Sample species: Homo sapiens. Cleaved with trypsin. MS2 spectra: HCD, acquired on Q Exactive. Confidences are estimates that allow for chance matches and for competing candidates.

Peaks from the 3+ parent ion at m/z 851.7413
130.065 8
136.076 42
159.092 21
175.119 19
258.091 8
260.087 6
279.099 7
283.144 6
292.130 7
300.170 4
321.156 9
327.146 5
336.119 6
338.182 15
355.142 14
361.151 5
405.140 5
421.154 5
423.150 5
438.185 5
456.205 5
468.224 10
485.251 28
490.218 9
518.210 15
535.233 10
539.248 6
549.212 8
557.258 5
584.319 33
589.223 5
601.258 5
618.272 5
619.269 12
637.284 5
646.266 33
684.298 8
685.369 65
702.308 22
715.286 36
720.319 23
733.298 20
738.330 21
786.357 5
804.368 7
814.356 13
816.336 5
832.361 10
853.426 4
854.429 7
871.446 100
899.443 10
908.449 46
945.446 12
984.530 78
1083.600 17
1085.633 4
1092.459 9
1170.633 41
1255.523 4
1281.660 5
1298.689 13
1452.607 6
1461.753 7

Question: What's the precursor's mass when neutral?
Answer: Using (m/z − 1.00728) × 3, the mass is 2552.202 Da.

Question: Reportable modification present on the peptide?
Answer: Yep: deamidation on N2 and carbamidomethylation on C10.

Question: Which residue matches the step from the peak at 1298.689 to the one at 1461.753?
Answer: Gap: 163.064 | Match: tyrosine (Y) | Residue mass: 163.063

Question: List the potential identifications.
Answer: YN(deam)GSLTTPPC(cam)YQSVLWTVFYR - 0.98

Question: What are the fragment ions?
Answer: immonium Y = 136.076; immonium W = 159.092; y1 = 175.119; int PC(cam) = 258.091; int N(deam)GS = 260.087; b2 = 279.099; int YQ = 292.130; int LW = 300.170; y2-NH3 = 321.156; b3 = 336.119; y2 = 338.182; int PPC(cam) = 355.142; b4-H2O = 405.140; int PC(cam)Y = 421.154; b4 = 423.150; y3-NH3 = 468.224; y3 = 485.251; int PPC(cam)Y = 518.210; int PC(cam)YQ = 549.212; y4 = 584.319; b6-H2O = 619.269; b6 = 637.284; int PPC(cam)YQ = 646.266; y5 = 685.369; b7-H2O = 720.319; int PPC(cam)YQS = 733.298; b7 = 738.330; y6 = 871.446; y14-H2O++ = 899.443; y14++ = 908.449; y7 = 984.530; y8 = 1083.600; b10 = 1092.459; y9 = 1170.633; b11 = 1255.523; y10-NH3 = 1281.660; y10 = 1298.689; b13-H2O = 1452.607; y11 = 1461.753

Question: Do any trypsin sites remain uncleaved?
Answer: There are none.

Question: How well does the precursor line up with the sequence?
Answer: Calculated m/z 851.7421 implies an error of -1.0 ppm.

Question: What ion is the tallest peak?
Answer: mz=871.446; ion=y6; description=the last 6 residues (WTVFYR), charge 1+

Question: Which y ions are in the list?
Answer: y1, y2, y3, y4, y5, y6, y7, y8, y9, y10, y11 and y14.